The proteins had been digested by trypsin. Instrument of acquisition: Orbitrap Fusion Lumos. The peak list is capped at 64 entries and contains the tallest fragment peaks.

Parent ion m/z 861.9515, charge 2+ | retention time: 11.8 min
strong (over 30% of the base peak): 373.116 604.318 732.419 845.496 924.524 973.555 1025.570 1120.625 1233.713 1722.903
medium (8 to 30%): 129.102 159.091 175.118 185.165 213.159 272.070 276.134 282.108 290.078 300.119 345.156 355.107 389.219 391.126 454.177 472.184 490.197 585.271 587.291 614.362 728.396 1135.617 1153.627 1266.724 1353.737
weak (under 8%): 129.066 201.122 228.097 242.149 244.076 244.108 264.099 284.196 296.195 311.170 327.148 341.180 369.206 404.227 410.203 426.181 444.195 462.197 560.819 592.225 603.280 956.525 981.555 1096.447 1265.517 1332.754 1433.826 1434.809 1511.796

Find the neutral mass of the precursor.
Neutral mass: 1721.888 Da; formula: (m/z − 1.00728) × 2.

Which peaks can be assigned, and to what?
y1 175.118
internal VL-CO 185.165
internal TV 201.122
internal VL 213.159
internal QI 242.149
b2-H2O 272.070
internal FQ 276.134
b2 290.078
b3-H2O 373.116
internal LFQ 389.219
b3 391.126
b4-H2O 472.184
b4 490.197
y9 2+ 560.819
b5-H2O 585.271
y5-NH3 587.291
b5 603.280
y5 604.318
y6 732.419
y7 845.496
y8-NH3 956.525
y8 973.555
y9 1120.625
y10 1233.713
y11 1332.754
y12 1433.826
parent 1722.903

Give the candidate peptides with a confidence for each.
EC[+57.0215]TVLFQIKPQGFR [99%]

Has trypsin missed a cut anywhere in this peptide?
It has none.